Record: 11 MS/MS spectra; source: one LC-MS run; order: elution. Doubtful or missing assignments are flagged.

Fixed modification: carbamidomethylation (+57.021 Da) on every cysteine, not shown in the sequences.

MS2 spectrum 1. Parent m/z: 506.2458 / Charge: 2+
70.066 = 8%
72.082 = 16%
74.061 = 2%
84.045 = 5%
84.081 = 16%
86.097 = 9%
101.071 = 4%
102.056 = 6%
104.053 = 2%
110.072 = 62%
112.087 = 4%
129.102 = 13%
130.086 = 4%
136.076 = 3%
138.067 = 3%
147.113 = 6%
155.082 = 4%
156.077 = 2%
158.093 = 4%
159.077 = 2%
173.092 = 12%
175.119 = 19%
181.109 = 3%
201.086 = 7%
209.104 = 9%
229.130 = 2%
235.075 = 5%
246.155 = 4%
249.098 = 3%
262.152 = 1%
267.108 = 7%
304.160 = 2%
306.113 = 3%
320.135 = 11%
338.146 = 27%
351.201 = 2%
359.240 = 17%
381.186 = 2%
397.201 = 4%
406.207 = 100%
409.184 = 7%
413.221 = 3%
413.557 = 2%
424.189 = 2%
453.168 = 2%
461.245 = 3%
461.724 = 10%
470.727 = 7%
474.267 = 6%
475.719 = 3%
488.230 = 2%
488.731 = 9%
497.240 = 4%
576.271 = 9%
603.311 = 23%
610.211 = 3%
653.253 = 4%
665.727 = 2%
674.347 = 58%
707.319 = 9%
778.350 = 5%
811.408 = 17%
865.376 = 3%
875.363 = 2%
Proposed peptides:
1) AEHAEDLAR | confident
Chemical formula: C41H66N14O16 | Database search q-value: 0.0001 | From protein: aminomethyltransferase (gcvT, A0A3G8M857)
Peak assignments:
84.045 → imm E-H2O
86.097 → imm L/I
102.056 → imm E
110.072 → imm H
112.087 → imm R-NH3
158.093 → y1-NH3
173.092 → a2
175.119 → y1
181.109 → HA-CO internal
201.086 → b2
209.104 → HA internal
229.130 → y2-NH3
246.155 → y2
249.098 → EH-H2O internal
267.108 → EH internal
320.135 → b3-H2O
338.146 → b3
359.240 → y3
381.186 → a4
397.201 → y7-H2O 2+
406.207 → y7 2+
409.184 → b4
461.724 → y8-H2O 2+
470.727 → y8 2+
474.267 → y4
497.240 → parent-H2O 2+
603.311 → y5
653.253 → b6
674.347 → y6
811.408 → y7
Probably mixed in: M(+15.99)SAMDNATR/2 at m/z 506.71, with b2 235.075, b3 306.113, y4 461.245, y5 576.271, y6 707.319, y7 778.350

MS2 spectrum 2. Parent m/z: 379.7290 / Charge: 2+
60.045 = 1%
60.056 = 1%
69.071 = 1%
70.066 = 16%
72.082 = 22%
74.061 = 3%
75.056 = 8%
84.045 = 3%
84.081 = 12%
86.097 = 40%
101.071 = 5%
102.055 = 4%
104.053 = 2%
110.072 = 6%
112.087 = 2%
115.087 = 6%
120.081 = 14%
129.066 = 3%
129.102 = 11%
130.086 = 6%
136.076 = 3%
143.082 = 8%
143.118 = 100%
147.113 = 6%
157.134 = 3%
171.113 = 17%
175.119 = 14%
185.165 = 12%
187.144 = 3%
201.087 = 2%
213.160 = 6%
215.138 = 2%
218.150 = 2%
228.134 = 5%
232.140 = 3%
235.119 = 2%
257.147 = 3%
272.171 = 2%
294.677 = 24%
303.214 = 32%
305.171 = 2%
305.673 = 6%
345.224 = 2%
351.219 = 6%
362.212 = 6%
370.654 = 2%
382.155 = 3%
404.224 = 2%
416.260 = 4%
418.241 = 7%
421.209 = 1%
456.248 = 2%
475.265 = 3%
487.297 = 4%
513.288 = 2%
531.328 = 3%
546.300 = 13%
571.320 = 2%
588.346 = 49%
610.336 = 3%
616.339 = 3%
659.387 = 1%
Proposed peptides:
1) GIGLDKR | confident
Chemical formula: C32H59N11O10 | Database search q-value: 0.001
Peak assignments:
84.081 → imm K-NH3
86.097 → imm L/I
112.087 → imm R-NH3
143.118 → a2
171.113 → b2
175.119 → y1
228.134 → b3
294.677 → y5 2+
303.214 → y2
351.219 → y6 2+
418.241 → y3
456.248 → b5
531.328 → y4
571.320 → y5-NH3
588.346 → y5

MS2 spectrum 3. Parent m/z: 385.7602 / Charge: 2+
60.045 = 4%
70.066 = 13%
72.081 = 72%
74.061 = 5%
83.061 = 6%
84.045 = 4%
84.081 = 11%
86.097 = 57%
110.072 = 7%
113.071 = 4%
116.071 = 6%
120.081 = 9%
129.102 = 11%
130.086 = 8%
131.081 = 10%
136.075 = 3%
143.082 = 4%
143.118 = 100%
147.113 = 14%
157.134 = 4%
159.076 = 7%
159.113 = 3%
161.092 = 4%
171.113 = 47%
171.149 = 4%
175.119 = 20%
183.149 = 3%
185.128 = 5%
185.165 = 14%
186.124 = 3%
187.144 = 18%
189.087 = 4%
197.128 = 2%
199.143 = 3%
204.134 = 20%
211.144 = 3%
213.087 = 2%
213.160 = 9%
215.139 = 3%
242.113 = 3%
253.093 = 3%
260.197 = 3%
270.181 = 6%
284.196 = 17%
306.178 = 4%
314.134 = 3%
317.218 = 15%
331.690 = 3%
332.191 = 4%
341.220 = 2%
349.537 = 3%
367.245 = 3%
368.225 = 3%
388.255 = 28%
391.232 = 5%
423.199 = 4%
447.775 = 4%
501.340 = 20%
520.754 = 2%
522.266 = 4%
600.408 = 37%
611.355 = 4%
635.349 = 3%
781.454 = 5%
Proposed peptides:
1) AVVIALGK | confident
Chemical formula: C36H67N9O9 | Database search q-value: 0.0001 | From protein: GTPase Der (der, A0ABX6EN24)
Peak assignments:
72.081 → imm V
84.081 → imm K-NH3
86.097 → imm L/I
129.102 → y1-H2O
130.086 → y1-NH3
143.118 → a2
147.113 → y1
157.134 → IA-CO internal
171.113 → b2
171.149 → VV-CO internal
185.128 → IA internal
185.165 → VI-CO internal
186.124 → y2-H2O
199.143 → VV internal
204.134 → y2
213.160 → VI internal
270.181 → b3
284.196 → VIA internal
317.218 → y3
388.255 → y4
501.340 → y5
600.408 → y6

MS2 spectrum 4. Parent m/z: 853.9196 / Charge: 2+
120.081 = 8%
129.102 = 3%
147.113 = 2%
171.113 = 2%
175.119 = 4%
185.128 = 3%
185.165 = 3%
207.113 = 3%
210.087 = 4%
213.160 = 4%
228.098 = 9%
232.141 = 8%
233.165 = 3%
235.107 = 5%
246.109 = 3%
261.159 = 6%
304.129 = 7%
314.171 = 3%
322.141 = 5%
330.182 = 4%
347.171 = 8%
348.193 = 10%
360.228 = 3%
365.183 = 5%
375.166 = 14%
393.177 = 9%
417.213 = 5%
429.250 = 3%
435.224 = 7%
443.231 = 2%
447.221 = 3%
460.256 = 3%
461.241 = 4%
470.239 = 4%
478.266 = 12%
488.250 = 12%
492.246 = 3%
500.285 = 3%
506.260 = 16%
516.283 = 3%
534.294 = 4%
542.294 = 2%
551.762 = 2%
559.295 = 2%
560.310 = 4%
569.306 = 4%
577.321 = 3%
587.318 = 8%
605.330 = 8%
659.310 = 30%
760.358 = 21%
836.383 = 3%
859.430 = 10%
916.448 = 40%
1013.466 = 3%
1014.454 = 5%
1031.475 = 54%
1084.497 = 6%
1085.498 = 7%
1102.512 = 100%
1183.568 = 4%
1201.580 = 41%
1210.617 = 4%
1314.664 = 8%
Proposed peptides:
1) ASSFLVADGVTPSNEGR | confident
Chemical formula: C72H115N21O27 | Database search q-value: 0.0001
Peak assignments:
120.081 → imm F
171.113 → VA internal
175.119 → y1
185.165 → LV-CO internal
207.113 → SF-CO internal
213.160 → LV internal
228.098 → b3-H2O
232.141 → y2
233.165 → FL-CO internal
235.107 → SF internal
246.109 → b3
261.159 → FL internal
304.129 → SSF-H2O internal
322.141 → SSF internal
330.182 → SFL-H2O internal
348.193 → SFL internal
360.228 → FLV internal
365.183 → a4
375.166 → b4-H2O
393.177 → b4
435.224 → SSFL internal
478.266 → a5
488.250 → b5-H2O
506.260 → b5
551.762 → y11 2+
587.318 → b6-H2O
605.330 → b6
659.310 → y6
760.358 → y7
859.430 → y8
916.448 → y9
1013.466 → y10-H2O
1014.454 → y10-NH3
1031.475 → y10
1084.497 → y11-H2O
1085.498 → y11-H2O iso1
1102.512 → y11
1183.568 → y12-H2O
1201.580 → y12
1314.664 → y13

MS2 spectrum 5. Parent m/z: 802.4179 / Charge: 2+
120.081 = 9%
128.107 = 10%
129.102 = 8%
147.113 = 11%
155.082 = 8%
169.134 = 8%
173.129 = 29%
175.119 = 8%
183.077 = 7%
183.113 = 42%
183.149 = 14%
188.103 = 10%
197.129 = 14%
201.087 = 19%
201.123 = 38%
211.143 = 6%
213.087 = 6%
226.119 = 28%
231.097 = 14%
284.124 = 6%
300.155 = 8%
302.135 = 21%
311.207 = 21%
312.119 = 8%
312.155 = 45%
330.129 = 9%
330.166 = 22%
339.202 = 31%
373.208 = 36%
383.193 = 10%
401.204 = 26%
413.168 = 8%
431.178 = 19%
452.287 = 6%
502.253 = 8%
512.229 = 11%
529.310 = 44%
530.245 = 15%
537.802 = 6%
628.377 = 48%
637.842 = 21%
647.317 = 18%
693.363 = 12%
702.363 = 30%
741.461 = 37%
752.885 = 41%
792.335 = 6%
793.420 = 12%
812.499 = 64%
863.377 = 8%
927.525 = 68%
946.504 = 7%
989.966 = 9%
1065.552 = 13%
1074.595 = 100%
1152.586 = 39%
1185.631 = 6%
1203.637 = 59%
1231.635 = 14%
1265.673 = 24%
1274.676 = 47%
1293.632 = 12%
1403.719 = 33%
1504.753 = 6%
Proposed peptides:
1) VTEAEFDAIVRPEK | confident
Chemical formula: C71H114N18O24 | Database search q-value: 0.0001 | From protein: Fumarate hydratase class II (fumC, A0A9W6GQR5)
Peak assignments:
120.081 → imm F
129.102 → y1-H2O
147.113 → y1
173.129 → a2
183.077 → EA-H2O internal
183.113 → b2-H2O
201.087 → EA internal
201.123 → b2
213.087 → TE-H2O internal
231.097 → TE internal
284.124 → TEA-H2O internal
300.155 → DAI internal
302.135 → TEA internal
312.119 → EAE-H2O internal
312.155 → b3-H2O
330.129 → EAE internal
330.166 → b3
373.208 → y3
383.193 → b4-H2O
401.204 → b4
431.178 → TEAE internal
502.253 → a5
529.310 → y4
530.245 → b5
537.802 → y9 2+
628.377 → y5
637.842 → y11 2+
693.363 → y12-H2O 2+
702.363 → y12 2+
741.461 → y6
752.885 → y13 2+
792.335 → b7
793.420 → parent-H2O 2+
812.499 → y7
863.377 → b8
927.525 → y8
1074.595 → y9
1185.631 → y10-H2O
1203.637 → y10
1231.635 → b11
1274.676 → y11
1403.719 → y12
1504.753 → y13

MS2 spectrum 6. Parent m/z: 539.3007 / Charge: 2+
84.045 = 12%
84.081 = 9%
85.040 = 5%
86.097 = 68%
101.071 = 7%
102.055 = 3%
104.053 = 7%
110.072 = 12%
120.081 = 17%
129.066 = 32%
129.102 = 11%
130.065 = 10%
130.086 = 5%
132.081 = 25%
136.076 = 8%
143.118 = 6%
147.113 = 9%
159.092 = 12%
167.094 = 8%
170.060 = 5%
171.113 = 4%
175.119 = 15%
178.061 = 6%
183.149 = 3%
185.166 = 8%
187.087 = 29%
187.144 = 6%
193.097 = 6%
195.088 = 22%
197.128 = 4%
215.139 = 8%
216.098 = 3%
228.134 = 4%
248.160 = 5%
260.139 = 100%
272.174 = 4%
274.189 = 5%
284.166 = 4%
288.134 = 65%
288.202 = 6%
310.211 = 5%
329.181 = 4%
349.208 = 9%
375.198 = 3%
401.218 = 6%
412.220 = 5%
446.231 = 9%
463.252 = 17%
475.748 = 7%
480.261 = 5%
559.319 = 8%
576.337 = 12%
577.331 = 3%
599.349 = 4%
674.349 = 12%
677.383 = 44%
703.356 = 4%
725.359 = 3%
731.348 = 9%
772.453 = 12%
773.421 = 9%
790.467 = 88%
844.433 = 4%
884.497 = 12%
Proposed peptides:
1) TWLTINTTK | leaning
2) TWLTLNTTK | doubtful
Leucine and isoleucine cannot be told apart here.
Peak assignments for the first candidate:
84.081 → imm K-NH3
86.097 → imm L/I
129.102 → y1-H2O
130.086 → y1-NH3
147.113 → y1
159.092 → imm W
187.144 → LT-CO internal
197.128 → LT-H2O internal
215.139 → LT internal
216.098 → NT internal
228.134 → IN internal
248.160 → y2
260.139 → a2
288.134 → b2
329.181 → TIN internal
349.208 → y3
401.218 → b3
463.252 → y4
480.261 → y8-NH3 2+
576.337 → y5
677.383 → y6
772.453 → y7-H2O
790.467 → y7

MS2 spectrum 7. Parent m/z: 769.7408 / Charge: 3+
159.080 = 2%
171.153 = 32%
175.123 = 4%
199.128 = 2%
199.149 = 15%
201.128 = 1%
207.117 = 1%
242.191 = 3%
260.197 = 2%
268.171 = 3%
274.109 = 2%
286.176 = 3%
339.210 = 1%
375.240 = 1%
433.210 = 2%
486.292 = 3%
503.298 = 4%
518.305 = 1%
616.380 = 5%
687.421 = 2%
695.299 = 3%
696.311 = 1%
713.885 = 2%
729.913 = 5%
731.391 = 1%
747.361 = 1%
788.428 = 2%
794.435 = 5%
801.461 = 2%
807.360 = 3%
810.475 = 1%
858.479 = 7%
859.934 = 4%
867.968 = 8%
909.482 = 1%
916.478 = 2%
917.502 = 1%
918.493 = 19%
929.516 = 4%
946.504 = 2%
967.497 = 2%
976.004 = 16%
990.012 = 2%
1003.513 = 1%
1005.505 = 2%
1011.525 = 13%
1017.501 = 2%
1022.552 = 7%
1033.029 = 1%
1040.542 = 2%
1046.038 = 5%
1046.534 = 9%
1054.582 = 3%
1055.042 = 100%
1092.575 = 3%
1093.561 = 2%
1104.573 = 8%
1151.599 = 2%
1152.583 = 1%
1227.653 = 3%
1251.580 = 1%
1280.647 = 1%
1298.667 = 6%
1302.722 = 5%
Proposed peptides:
1) VVSADTFERPIYAGNAIQTVR | confident
Chemical formula: C102H163N29O32 | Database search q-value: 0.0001
Peak assignments:
286.176 → b3
375.240 → y3
503.298 → y4
616.380 → y5
687.421 → y6
729.913 → y13 2+
794.435 → y14 2+
801.461 → y7
858.479 → y8
867.968 → y15 2+
909.482 → y16-H2O 2+
918.493 → y16 2+
929.516 → y9
967.497 → y17-NH3 2+
976.004 → y17 2+
1005.505 → b9
1011.525 → y18 2+
1046.038 → y19-H2O 2+
1046.534 → y19-NH3 2+
1055.042 → y19 2+
1092.575 → y10
1104.573 → y20 2+
1302.722 → y12

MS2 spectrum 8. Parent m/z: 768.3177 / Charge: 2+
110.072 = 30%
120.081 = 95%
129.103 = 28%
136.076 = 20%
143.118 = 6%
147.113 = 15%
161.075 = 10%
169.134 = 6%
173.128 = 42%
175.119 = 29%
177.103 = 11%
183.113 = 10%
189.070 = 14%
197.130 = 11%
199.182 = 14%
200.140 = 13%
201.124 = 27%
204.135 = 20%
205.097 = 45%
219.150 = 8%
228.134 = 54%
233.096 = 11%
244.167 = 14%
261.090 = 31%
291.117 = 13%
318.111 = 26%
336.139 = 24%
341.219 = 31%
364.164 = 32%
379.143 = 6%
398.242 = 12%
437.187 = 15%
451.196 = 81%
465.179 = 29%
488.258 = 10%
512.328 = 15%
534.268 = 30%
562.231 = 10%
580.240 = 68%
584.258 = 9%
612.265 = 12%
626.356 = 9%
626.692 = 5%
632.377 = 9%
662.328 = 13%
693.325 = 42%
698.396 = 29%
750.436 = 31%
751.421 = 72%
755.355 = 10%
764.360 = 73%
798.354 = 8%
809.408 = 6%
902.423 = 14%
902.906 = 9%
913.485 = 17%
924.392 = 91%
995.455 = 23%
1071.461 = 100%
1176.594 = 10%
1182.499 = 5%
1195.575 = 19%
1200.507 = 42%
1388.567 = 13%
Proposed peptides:
1) FGMEFCAIESCGK | confident
Chemical formula: C65H98N16O21S3 | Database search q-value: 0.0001
Peak assignments:
120.081 → imm F
129.103 → y1-H2O
147.113 → y1
161.075 → GM-CO internal
177.103 → a2
189.070 → GM internal
204.135 → y2
205.097 → b2
233.096 → ME-CO internal
261.090 → ME internal
318.111 → GME internal
336.139 → b3
364.164 → y3
379.143 → FCA internal
437.187 → a4
451.196 → y4
465.179 → b4
562.231 → y5-H2O
580.240 → y5
693.325 → y6
764.360 → y7
924.392 → y8
1071.461 → y9
1182.499 → y10-H2O
1200.507 → y10
1388.567 → y12

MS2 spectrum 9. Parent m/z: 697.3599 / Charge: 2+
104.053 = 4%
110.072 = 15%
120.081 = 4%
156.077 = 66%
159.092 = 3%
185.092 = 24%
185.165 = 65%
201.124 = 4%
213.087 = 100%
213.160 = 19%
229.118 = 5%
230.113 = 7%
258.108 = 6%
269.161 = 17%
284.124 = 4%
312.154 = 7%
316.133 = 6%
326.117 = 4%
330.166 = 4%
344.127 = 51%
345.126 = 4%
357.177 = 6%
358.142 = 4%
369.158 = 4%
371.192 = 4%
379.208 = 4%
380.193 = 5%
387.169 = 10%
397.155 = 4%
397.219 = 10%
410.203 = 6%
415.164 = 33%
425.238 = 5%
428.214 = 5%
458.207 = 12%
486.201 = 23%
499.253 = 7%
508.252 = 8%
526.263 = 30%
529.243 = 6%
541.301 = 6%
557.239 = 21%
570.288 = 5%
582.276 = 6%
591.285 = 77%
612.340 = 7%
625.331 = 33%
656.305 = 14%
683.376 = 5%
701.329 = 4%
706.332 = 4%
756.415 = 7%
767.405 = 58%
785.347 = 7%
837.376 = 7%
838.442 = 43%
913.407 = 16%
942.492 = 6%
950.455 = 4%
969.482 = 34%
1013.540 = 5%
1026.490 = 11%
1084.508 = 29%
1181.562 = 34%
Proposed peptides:
1) LVPDMAAAVEQIH | confident
Chemical formula: C61H100N16O19S | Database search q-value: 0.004 | From protein: PepSY domain-containing protein (EHO51_07755, A0A3G8M5F9)
Peak assignments:
104.053 → imm M
110.072 → imm H
156.077 → y1
185.092 → PD-CO internal
185.165 → a2
201.124 → VE-CO internal
213.087 → PD internal
213.160 → b2
229.118 → VE internal
230.113 → EQ-CO internal
258.108 → EQ internal
269.161 → y2
312.154 → VPD internal
344.127 → PDM internal
357.177 → VEQ internal
371.192 → EQI internal
379.208 → y3-H2O
380.193 → y3-NH3
397.219 → y3
415.164 → PDMA internal
425.238 → b4
428.214 → AVEQ internal
486.201 → PDMAA internal
508.252 → y4-H2O
526.263 → y4
557.239 → PDMAAA internal
582.276 → y11-H2O 2+
591.285 → y11 2+
625.331 → y5
767.405 → y7
838.442 → y8
969.482 → y9
1084.508 → y10
1181.562 → y11

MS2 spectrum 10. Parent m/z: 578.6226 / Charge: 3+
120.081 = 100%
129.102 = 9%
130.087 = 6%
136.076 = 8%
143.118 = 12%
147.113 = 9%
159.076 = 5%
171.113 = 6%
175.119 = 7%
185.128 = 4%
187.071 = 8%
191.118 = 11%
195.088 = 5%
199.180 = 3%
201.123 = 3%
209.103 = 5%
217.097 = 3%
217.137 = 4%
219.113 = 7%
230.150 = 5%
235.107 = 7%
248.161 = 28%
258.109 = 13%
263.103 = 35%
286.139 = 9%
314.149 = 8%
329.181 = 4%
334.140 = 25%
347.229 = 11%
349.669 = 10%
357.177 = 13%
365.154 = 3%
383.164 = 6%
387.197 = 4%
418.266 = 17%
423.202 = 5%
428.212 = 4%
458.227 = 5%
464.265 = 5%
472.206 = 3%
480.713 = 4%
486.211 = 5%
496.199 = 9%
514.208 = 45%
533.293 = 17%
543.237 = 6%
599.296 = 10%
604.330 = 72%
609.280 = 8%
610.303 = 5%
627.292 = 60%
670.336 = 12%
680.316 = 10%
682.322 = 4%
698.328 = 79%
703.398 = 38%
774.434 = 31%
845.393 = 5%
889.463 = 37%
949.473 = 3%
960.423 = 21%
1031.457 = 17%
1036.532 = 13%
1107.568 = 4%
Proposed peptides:
1) HGSTMLAFDAVADAVTK | confident
Chemical formula: C75H120N20O25S | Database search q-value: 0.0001 | From protein: Iron-sulfur cluster assembly scaffold protein (EHO51_04890, A0A3G8M2C9)
Peak assignments:
120.081 → imm F
129.102 → y1-H2O
130.087 → y1-NH3
143.118 → AV-CO internal
147.113 → y1
159.076 → DA-CO internal
171.113 → AV internal
185.128 → LA internal
187.071 → DA internal
191.118 → AF-CO internal
195.088 → b2
201.123 → y4-NH3 2+
219.113 → AF internal
230.150 → y2-H2O
235.107 → FD-CO internal
248.161 → y2
258.109 → ADA internal
263.103 → FD internal
286.139 → DAV internal
314.149 → b6 2+
334.140 → AFD internal
347.229 → y3
349.669 → b7 2+
357.177 → DAVA internal
365.154 → b4-H2O
383.164 → b4
418.266 → y4
423.202 → b8 2+
480.713 → b9 2+
486.211 → a5
496.199 → b5-H2O
514.208 → b5
533.293 → y5
599.296 → a6
604.330 → y6
609.280 → b6-H2O
627.292 → b6
670.336 → a7
680.316 → b7-H2O
698.328 → b7
703.398 → y7
774.434 → y8
845.393 → b8
889.463 → y9
960.423 → b9
1031.457 → b10
1036.532 → y10
1107.568 → y11

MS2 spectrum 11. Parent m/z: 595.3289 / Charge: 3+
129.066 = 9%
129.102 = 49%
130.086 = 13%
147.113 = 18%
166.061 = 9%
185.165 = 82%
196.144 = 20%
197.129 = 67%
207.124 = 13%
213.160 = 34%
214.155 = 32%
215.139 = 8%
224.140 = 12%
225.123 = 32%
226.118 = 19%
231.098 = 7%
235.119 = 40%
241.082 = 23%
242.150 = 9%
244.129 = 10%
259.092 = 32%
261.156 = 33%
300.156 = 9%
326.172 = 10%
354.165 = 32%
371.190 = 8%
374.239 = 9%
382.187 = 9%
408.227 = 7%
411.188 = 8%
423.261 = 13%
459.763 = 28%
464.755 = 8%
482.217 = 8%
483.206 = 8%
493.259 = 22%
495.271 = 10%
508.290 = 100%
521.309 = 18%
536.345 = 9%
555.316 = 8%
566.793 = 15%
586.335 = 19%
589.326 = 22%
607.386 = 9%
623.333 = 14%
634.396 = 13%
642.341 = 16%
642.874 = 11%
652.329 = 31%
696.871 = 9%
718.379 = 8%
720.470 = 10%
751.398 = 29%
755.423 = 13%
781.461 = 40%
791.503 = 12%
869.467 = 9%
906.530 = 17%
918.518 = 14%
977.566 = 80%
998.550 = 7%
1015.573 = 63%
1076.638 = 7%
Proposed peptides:
1) QLEELGVPHFIFLNK | confident
Chemical formula: C85H130N20O22 | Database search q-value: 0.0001
Peak assignments:
129.102 → y1-H2O
130.086 → y1-NH3
147.113 → y1
197.129 → VP internal
207.124 → PH-CO internal
214.155 → a2
224.140 → b2-H2O
225.123 → b2-NH3
231.098 → EE-CO internal
235.119 → PH internal
241.082 → EE-H2O internal
242.150 → b2
244.129 → y2-NH3
259.092 → EE internal
261.156 → y2
300.156 → ELG internal
354.165 → b3-NH3
371.190 → b3
374.239 → y3
382.187 → PHF internal
408.227 → FIF internal
459.763 → y7 2+
483.206 → b4-NH3
493.259 → b9-H2O 2+
495.271 → PHFI internal
508.290 → y8 2+
521.309 → y4
566.793 → b10-H2O 2+
586.335 → y10 2+
589.326 → parent-H2O 3+
623.333 → b11-H2O 2+
634.396 → y5
642.341 → PHFIF internal
642.874 → y11 2+
652.329 → b6-H2O
696.871 → b12-H2O 2+
751.398 → b7-H2O
755.423 → PHFIFL internal
781.461 → y6
918.518 → y7
998.550 → y8-NH3
1015.573 → y8

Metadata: Biological source: Methylocystis hydrogenophila. The sample: strain: SC2; material: cells. The digesting enzyme was trypsin. Instrument: Q Exactive.